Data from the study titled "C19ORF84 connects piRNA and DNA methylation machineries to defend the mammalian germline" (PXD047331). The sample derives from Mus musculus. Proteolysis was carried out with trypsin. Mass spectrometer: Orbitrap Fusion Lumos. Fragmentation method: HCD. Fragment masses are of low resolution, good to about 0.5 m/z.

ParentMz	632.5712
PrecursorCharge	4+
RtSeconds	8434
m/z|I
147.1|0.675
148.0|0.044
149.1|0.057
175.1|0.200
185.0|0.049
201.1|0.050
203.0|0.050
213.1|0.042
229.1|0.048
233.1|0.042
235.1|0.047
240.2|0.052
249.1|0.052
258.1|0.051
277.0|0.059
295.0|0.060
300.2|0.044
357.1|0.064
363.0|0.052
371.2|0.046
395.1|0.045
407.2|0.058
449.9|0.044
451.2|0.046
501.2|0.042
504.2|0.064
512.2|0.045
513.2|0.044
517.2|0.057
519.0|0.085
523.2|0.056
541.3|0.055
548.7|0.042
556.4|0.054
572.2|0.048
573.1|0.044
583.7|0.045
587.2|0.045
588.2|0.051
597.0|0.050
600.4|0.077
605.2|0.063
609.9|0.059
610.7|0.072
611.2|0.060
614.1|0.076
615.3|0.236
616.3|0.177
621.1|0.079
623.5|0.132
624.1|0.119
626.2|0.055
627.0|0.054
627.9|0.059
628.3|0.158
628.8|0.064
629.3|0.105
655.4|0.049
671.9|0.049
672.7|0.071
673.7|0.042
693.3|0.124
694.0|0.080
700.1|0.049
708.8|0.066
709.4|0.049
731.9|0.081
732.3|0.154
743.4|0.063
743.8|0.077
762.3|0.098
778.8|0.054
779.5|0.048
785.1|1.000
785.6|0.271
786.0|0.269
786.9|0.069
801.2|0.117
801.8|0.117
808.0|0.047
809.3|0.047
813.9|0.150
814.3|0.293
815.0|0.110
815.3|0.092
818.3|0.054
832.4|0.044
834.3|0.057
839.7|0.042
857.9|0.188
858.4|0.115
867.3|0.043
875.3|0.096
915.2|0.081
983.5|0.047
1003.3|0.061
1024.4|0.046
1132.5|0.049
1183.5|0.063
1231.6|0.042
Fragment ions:
147.1 y1 +K
504.2 y4 +EVE
762.3 y6 +EE
875.3 y7 +I
1132.5 y9 +EK
1231.6 y10 +V
801.8 y14^2
857.9 y15^2 +L
731.9 y19^3
785.1 y20^3 +C[Carbamidomethyl]
814.3 y21^3 +S
175.1 b2 +SS
1183.5 b11
258.1 y2-H2O
615.3 y5-H2O
628.3 precursor-H2O^4
Best hit: SSC[Carbamidomethyl]DLHILDAAIVEKIEEEVEK - secure
Modifications: carbamidomethylation on C3; Formula: C108H179N27O40S; Monoisotopic mass: 2526.2523 Da; Matched intensity: 37%; Bond coverage: 12 of 21; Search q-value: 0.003; Protein match: 5'-3' exoribonuclease 1 (Xrn1, P97789); Position in protein: 1045-1066; Organism: Mus musculus; Observed mass: 2526.256 Da